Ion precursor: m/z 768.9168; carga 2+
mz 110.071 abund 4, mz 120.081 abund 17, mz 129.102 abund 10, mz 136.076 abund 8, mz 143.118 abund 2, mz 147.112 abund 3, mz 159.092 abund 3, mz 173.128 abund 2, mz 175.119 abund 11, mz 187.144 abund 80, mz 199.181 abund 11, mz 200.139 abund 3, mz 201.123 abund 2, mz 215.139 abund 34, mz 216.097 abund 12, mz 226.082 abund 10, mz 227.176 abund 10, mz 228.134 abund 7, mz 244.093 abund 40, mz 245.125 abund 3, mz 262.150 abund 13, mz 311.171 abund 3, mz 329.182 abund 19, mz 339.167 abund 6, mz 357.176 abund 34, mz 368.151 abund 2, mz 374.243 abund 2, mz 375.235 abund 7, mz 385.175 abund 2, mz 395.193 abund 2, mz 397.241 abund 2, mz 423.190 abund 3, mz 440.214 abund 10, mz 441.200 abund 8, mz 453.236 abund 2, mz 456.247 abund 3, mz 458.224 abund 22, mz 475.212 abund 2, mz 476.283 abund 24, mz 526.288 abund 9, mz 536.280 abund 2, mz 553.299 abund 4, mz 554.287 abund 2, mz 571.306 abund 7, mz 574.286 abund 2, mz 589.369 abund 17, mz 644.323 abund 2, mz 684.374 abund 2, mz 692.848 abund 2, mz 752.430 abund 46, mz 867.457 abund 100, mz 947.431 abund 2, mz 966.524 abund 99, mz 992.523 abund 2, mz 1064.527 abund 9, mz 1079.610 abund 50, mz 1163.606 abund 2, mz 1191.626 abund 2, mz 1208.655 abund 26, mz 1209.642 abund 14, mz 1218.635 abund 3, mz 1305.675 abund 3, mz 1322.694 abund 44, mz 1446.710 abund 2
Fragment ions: y1 (175.12), y2 (262.15), y3 (375.24), y4 (476.28), y5 (589.37), y6 (752.43), y7 (867.46), y8 (966.52), y9 (1079.61), y10 (1208.66), y11 (1322.69), b2 (215.14), b3 (329.18), b4 (458.22), b5 (571.31), y2-NH3 (245.13), y10-NH3 (1191.63), y11-NH3 (1305.68), b3-H2O (311.17), b4-H2O (440.21), b4-NH3 (441.20), b5-H2O (553.30), b5-NH3 (554.29), a2 (187.14), int IS-CO (173.13), int LN-CO (200.14), int IS (201.12), int NE-CO (216.10), int NE-H2O (226.08), int LN (228.13), int NE (244.09), int LNE-H2O (339.17), int LNE (357.18), int NELV (456.25), Imm-Y (136.08)
Best hit: TLNELVDYITISR (prob. 99%)
PTMs: none; Chemical formula: C68H113N17O23; Calculated mass: 1535.8195 Da; Precursor mass error: -0.3 ppm; Share of listed intensity explained: 85%; Bonds covered: 11 of 12

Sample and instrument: The sample derives from Homo sapiens. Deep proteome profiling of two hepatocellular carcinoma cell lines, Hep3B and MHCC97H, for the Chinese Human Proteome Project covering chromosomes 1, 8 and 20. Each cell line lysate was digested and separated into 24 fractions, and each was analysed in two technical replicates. Experimental condition: run type: fraction series; strain: Hep3B; material: cells; health: hepatocellular carcinoma; method: Q Exactive, data-dependent LC-MS/MS; fraction: fraction 14. Fragmentation type: HCD.